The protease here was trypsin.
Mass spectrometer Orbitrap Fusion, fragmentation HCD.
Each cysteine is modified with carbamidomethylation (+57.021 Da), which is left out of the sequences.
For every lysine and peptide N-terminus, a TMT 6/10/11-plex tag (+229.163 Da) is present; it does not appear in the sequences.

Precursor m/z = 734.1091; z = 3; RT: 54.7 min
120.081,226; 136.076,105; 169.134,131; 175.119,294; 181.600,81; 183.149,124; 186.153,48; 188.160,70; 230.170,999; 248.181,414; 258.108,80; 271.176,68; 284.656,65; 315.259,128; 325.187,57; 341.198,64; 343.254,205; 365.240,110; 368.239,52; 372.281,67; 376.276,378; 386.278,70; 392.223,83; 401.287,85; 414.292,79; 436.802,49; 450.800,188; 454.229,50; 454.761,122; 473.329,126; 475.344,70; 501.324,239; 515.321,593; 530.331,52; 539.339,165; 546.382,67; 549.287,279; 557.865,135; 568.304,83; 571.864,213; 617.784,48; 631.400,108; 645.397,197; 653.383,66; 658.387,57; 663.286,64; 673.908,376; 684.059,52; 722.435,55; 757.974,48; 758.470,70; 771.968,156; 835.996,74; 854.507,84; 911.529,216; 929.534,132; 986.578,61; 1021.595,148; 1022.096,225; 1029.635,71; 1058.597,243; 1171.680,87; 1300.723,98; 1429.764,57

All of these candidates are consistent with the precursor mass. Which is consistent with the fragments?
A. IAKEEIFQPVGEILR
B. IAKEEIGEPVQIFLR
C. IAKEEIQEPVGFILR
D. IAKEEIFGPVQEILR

Answer: D
Matched b and y ions stand at 18 for A, 13 for B, 14 for C and 23 for D.

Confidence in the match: confident
Peaks accounted for: 175.119 y_1; 401.287 y_3; 530.331 y_4; 658.387 y_5; 854.507 y_7; 911.529 y_8; 1058.597 y_9; 1171.680 y_10; 1300.723 y_11; 1429.764 y_12; 929.534 y_14²⁺; 343.254 b_1; 414.292 b_2; 386.278 b_3²⁺; 450.800 b_4²⁺; 1029.635 b_5; 515.321 b_5²⁺; 571.864 b_6²⁺; 645.397 b_7²⁺; 673.908 b_8²⁺; 722.435 b_9²⁺; 771.968 b_10²⁺; 835.996 b_11²⁺; 271.176 y_2-NH3; 315.259 a_1; 258.108 int(QE); 325.187 int(PVQ); 454.229 int(PVQE); 120.081 immonium F; 230.170 cleaved tag